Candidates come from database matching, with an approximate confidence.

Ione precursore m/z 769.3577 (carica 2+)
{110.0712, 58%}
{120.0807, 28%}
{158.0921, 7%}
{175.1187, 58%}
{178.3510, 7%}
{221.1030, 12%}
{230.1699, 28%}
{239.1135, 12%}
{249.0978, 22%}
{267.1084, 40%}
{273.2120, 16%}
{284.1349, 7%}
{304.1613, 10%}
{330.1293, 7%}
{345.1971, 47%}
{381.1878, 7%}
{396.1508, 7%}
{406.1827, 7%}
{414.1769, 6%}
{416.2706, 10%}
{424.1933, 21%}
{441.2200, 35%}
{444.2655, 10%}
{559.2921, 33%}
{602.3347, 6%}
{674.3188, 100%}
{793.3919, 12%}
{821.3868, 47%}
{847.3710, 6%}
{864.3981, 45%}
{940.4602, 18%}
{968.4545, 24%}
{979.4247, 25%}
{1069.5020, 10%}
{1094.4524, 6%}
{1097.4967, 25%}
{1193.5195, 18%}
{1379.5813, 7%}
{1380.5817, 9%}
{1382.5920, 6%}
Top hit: [TMT6plex]-DVDDFFEHER, probability 0.99
Mods: a TMT 6/10/11-plex tag on the N-terminus; Theoretical neutral mass: 1536.7048 Da; Precursor error: -2.6 ppm; Explained intensity: 90%; Bond coverage: 9 of 9; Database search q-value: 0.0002; Observed mass: 1536.701 Da
Marked peaks:
110.0712 H immonium
120.0807 F immonium
158.0921 y1-NH3
175.1187 y1
230.1699 intact tag
239.1135 int. EH-CO
249.0978 int. EH-H2O
267.1084 int. EH
304.1613 y2
330.1293 int. VDD
345.1971 b1
396.1508 int. EHE
414.1769 int. FEH
416.2706 a2
424.1933 y3-NH3
441.2200 y3
444.2655 b2
559.2921 b3
674.3188 b4
793.3919 a5
821.3868 b5
847.3710 y6-NH3
864.3981 y6
940.4602 a6
968.4545 b6
979.4247 y7
1069.5020 a7
1094.4524 y8
1097.4967 b7
1193.5195 y9

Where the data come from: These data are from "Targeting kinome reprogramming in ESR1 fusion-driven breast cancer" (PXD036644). Organisms in this study: Homo sapiens and Mus musculus. Sample details: material: patient-derived xenograft tumor; clinical group: ER-positive breast cancer; fraction: 05. Proteins were cut into peptides with trypsin. The fragmentation method was HCD, and the measurements were made on LTQ Orbitrap.